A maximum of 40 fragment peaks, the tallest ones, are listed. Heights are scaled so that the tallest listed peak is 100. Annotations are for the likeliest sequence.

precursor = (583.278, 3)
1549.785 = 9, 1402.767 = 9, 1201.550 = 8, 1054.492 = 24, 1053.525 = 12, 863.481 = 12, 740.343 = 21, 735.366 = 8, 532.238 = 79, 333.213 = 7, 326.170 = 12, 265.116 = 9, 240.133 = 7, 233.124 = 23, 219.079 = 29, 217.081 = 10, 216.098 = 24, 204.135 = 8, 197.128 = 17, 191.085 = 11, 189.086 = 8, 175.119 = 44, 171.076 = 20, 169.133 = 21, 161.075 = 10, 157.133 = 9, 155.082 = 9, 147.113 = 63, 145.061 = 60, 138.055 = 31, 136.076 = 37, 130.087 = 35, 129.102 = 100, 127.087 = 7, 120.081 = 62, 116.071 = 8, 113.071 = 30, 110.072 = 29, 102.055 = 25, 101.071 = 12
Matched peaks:
147.113: y1 +K
333.213: y3 +SV
740.343: y6 +YED
1054.492: y9 +GEK
1201.550: y10 +F
145.061: b2 +SG
216.098: b3 +A
129.102: y1-H2O
130.087: y1-NH3
102.055: immonium E
120.081: immonium F
136.076: immonium Y
Rank 1: SGAM[Oxidation]ALFGEKYEDSVK, probability 0.90
PTMs: oxidation on M4; Explained intensity: 49%; Cleavages seen: 7 of 15; Neutral mass: 1746.812 Da; Residues the ladder does not order: S1-G2, M4-L6, G8-K10, Y11-D13, S14-V15

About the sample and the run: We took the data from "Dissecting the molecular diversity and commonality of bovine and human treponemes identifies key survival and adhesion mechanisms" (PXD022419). The sample: material: cell pellet. The peptides result from digestion with trypsin. Run on Q Exactive.